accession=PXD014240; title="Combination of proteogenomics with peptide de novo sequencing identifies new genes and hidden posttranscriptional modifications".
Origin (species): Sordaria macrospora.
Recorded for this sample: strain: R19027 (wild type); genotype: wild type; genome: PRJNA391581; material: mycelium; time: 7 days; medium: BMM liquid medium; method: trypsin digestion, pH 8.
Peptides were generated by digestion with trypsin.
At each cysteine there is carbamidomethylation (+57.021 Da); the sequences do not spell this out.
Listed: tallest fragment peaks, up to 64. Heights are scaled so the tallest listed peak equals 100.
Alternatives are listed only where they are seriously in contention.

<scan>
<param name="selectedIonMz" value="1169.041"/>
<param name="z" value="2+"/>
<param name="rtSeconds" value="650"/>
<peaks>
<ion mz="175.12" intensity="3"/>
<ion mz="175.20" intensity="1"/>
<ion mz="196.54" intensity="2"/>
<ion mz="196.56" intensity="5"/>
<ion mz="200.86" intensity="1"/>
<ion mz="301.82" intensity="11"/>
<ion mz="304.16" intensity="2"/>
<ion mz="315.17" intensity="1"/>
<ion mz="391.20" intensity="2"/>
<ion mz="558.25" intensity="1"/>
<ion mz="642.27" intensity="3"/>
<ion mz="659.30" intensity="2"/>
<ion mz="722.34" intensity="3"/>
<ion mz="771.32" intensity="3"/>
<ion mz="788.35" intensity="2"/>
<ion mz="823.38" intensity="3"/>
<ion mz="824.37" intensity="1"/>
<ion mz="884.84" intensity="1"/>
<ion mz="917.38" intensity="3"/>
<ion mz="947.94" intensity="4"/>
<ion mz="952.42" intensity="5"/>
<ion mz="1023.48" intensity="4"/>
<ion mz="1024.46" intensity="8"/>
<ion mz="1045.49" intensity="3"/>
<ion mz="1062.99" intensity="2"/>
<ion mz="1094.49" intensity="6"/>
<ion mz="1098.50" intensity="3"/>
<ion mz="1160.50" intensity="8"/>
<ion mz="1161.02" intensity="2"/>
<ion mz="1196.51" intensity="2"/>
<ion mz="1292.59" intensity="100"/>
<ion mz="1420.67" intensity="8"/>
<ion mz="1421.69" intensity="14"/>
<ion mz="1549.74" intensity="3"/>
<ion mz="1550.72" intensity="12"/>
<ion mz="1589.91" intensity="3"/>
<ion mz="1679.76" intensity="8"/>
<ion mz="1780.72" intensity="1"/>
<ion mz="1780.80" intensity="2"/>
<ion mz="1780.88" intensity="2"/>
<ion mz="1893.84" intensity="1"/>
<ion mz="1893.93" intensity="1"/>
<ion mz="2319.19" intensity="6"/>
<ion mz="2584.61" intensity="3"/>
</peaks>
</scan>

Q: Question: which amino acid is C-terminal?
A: Arginine (R)

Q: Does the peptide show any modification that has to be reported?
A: Nope.

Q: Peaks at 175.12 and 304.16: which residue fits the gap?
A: Spacing 129.04 -> glutamate (E), residue mass 129.04.

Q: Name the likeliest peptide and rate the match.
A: AAATENTEEKPTAAETTTESER
Reliability: 0.99
Other candidates: nothing close

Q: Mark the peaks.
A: y1 +R at 175.12; y2 +E at 304.16; y3 +S at 391.20; y6 +TTE at 722.34; y7 +T at 823.38; y8 +E at 952.42; y9 +A at 1023.48; y10 +A at 1094.49; y12 +PT at 1292.59; y13 +K at 1420.67; y14 +E at 1549.74; y17 +NTE at 1893.84; b4 at 315.17; b6 +EN at 558.25; b7 +T at 659.30; b8 +E at 788.35; b9 +E at 917.38; b10 +K at 1045.49; b7-NH3 at 642.27; b8-NH3 at 771.32; prec-NH3++ at 1160.50

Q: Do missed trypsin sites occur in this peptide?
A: No missed sites.

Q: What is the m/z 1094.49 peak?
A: The ion observed at m/z 1094.49 is y10. It represents the last 10 residues (AAETTTESER), charge 1+.

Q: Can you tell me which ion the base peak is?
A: m/z 1292.59 is identified as y12, representing the last 12 residues (PTAAETTTESER), charge 1+.

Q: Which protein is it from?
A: SAP domain-containing protein (SMACR_12594, A0A8S8ZLL0), residues 76 to 97.